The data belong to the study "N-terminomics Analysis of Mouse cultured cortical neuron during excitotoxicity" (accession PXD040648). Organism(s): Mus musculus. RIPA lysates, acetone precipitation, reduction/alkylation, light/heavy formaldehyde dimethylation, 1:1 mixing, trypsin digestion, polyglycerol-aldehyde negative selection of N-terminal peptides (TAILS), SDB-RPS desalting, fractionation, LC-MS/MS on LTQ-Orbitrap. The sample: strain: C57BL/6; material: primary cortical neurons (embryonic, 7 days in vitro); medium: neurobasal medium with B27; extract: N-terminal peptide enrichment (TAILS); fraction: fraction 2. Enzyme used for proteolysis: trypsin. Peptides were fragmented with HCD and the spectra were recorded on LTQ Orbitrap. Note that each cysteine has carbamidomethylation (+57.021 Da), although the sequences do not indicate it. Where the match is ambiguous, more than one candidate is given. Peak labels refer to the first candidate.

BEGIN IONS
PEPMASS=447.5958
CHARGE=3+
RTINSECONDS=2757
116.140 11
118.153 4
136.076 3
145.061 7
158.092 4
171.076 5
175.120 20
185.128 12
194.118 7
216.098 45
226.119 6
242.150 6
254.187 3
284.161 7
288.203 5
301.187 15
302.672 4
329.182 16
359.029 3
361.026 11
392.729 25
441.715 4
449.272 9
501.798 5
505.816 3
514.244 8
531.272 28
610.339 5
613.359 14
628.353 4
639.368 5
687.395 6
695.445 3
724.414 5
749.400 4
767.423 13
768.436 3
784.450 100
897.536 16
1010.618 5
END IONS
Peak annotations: {"y6": 784.450, "internal-SGA": 216.098, "y4": 531.272, "y6++": 392.729, "y1": 175.120, "internal-SGAL": 329.182, "y7": 897.536, "y11++": 613.359, "y6-NH3": 767.423, "internal-AL": 185.128, "y7++": 449.272, "y4-NH3": 514.244, "internal-SG": 145.061, "y5": 687.395, "internal-PQ": 226.119, "internal-GAL": 242.150, "internal-PK[+28.0313]PQM": 610.339, "y8": 1010.618, "y1-NH3": 158.092, "y8++": 505.816, "internal-PK[+28.0313]": 254.187}
Candidate: [+28.0313]-SSGALLPK[+28.0313]PQMR
Match probability: 0.90
Lower-ranked matches: none found
Modified residues: dimethylation on the N-terminus and dimethylation on K8
Monoisotopic mass: 1339.7646 Da
Share of listed intensity explained: 76%
Backbone bonds with an ion: 7 of 11
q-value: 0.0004
From protein: Cytochrome c oxidase subunit 6C (Cox6c, Q9CPQ1)
Taxon: Mus musculus
Order not shown by the fragments: S2-A4, P9-M11